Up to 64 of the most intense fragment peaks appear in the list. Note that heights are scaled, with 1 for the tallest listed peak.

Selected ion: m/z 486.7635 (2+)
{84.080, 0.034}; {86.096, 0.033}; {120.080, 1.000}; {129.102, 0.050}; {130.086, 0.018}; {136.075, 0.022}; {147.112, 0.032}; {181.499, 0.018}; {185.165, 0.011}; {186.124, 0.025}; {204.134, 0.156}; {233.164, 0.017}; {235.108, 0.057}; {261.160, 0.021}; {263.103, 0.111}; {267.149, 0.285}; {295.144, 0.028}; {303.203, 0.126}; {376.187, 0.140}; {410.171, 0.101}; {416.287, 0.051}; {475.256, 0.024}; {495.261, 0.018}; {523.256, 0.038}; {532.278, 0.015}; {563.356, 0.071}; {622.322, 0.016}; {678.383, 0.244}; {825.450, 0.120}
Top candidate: FFDFLVGK 99%
Chemical formula: C50H69N9O11
Calculated mass: 971.5117 Da
Backbone bonds with an ion: 7 of 7
Observed mass: 971.512 Da
Order taken from the database: none
Peak assignments:
immonium K-NH3 84.080
immonium L/I 86.096
immonium F 120.080
y1-H2O+ 129.102
y1-NH3+ 130.086
y1+ 147.112
y2-H2O+ 186.124
y2+ 204.134
FL-CO internal 233.164
FD-CO internal 235.108
FL internal 261.160
FD internal 263.103
a2+ 267.149
b2+ 295.144
y3+ 303.203
DFL internal 376.187
b3+ 410.171
y4+ 416.287
DFLV internal 475.256
FDFL internal 523.256
y5+ 563.356
y6+ 678.383
y7+ 825.450

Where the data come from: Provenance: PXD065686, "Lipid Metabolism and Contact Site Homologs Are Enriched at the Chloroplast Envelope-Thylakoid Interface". Sample source (organism): Lathyrus oleraceus. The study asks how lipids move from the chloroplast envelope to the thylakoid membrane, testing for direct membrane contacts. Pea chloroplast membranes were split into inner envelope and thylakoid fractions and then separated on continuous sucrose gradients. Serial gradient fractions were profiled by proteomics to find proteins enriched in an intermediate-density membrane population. Experimental condition: material: chloroplast membrane fraction; extract: sucrose gradient membrane fraction, in-gel tryptic digest. Protease for the digest: trypsin. Note that the instrument was Orbitrap Eclipse.